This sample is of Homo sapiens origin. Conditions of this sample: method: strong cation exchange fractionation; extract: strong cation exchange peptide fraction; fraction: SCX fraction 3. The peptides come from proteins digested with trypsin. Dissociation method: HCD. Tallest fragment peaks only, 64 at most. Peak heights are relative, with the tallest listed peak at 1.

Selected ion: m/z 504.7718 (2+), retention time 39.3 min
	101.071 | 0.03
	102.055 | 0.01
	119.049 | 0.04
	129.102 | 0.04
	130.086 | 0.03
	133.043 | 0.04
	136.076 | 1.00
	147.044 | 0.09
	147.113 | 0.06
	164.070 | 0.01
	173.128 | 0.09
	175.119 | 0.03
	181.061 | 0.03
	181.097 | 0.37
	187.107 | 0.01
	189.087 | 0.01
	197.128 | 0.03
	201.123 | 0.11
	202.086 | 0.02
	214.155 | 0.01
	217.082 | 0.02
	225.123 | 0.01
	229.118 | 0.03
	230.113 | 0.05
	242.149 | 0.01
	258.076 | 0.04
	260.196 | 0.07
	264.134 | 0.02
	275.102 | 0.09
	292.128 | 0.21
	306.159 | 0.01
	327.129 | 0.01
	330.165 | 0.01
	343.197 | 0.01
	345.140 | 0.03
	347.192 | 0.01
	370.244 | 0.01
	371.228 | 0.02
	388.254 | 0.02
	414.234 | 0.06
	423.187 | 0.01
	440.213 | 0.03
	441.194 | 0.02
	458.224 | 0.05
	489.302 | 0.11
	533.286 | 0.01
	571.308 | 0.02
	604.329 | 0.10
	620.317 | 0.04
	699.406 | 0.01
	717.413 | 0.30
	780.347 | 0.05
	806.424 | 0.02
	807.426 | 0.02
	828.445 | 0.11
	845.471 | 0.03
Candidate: YQLDTQLK
ID confidence: 0.99
Mass error: +0.3 ppm; Measured neutral mass: 1007.529 Da; Order taken from the database: none
Peak annotations: 136.076 = imm Y; 717.413 = y6; 292.128 = b2; 201.123 = internal-LD-CO; 489.302 = y4; 828.445 = y7-NH3; 604.329 = y5; 275.102 = b2-NH3; 260.196 = y2; 414.234 = y7-H2O^2; 147.113 = y1; 458.224 = internal-QLDT; 230.113 = internal-TQ; 129.102 = y1-H2O; 101.071 = imm Q; 845.471 = y7; 130.086 = y1-NH3; 229.118 = internal-LD; 345.140 = internal-DTQ; 264.134 = a2; 371.228 = y3-NH3; 388.254 = y3; 217.082 = internal-DT; 327.129 = internal-DTQ-H2O; 330.165 = internal-LDT; 370.244 = y3-H2O; 214.155 = internal-QL-CO; 699.406 = y6-H2O; 242.149 = internal-QL; 343.197 = internal-TQL; 189.087 = internal-DT-CO